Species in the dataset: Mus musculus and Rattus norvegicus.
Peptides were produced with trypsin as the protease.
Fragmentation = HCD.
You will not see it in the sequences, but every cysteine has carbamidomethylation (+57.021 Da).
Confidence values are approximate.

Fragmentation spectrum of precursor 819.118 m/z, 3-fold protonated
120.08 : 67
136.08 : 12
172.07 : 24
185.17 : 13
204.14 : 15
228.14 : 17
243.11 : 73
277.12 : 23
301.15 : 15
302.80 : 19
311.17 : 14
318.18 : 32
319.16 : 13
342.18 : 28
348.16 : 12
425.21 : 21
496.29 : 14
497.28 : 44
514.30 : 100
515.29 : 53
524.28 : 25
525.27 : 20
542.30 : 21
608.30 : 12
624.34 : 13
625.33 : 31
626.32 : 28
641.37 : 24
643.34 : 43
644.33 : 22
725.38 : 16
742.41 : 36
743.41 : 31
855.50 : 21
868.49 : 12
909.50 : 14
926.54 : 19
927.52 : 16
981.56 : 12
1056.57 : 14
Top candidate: NGAVSLVINLGSGAFEALVEPVNGK
Confidence in the match: 99%
Formula: C109H179N29O35
Calculated mass: 2454.3118 Da
Backbone bonds with an ion: 13 of 24
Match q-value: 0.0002
Observed mass: 2454.332 Da
Order not shown by the fragments: N1-G2, S5-L6, I8-N9, L10-E16, P21-V22, G24-K25
Assigned peaks:
120.08 : 67 F immonium
136.08 : 12 ?
172.07 : 24 b2
185.17 : 13 ?
204.14 : 15 y2
228.14 : 17 int(IN)
243.11 : 73 b3
277.12 : 23 int(FE)
301.15 : 15 y3-NH3
302.80 : 19 ?
311.17 : 14 int(PVN)
318.18 : 32 y3
319.16 : 13 ?
342.18 : 28 b4
348.16 : 12 int(AFE)
425.21 : 21 ?
496.29 : 14 ?
497.28 : 44 y5-NH3
514.30 : 100 y5
515.29 : 53 ?
524.28 : 25 b6-H2O
525.27 : 20 b6-NH3
542.30 : 21 b6
608.30 : 12 ?
624.34 : 13 b7-NH3
625.33 : 31 y6-H2O
626.32 : 28 y6-NH3
641.37 : 24 b7
643.34 : 43 y6
644.33 : 22 ?
725.38 : 16 y7-NH3
742.41 : 36 y7
743.41 : 31 ?
855.50 : 21 y8
868.49 : 12 b9
909.50 : 14 y9-NH3
926.54 : 19 y9
927.52 : 16 ?
981.56 : 12 ?
1056.57 : 14 ?